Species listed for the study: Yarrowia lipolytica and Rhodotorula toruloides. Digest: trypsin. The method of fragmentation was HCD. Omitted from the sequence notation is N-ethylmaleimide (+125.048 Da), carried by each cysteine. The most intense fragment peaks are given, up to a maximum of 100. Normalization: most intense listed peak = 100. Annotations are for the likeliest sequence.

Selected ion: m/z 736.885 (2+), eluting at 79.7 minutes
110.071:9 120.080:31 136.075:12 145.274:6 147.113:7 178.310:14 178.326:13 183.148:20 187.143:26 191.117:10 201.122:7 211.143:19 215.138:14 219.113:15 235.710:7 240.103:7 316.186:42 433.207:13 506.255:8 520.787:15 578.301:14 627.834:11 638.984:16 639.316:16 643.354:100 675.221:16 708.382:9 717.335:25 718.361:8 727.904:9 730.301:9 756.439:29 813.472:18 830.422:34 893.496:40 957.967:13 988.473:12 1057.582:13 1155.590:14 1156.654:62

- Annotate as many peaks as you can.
  643.354 (y6); 756.439 (y7); 893.496 (y8); 520.787 (y9²⁺); 1155.590 (y10); 578.301 (y10²⁺); 627.834 (y11²⁺); 219.113 (b2); 433.207 (b4); 717.335 (b6); 830.422 (b7); 191.117 (a2); 183.148 (internal LP-CO); 211.143 (internal LP); 110.071 (H immonium); 120.080 (F immonium)

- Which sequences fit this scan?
  AFVDFHLPAQATR
Match probability: 99%

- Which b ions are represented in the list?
  b2, b4, b6 and b7.

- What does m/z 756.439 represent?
  The peak at m/z 756.439 is assigned to y7, which represents the last 7 residues (LPAQATR), charge 1+.

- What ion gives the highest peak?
  The signal at m/z 643.354 corresponds to y6, namely the last 6 residues (PAQATR), charge 1+.

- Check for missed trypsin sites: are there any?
  Zero missed sites.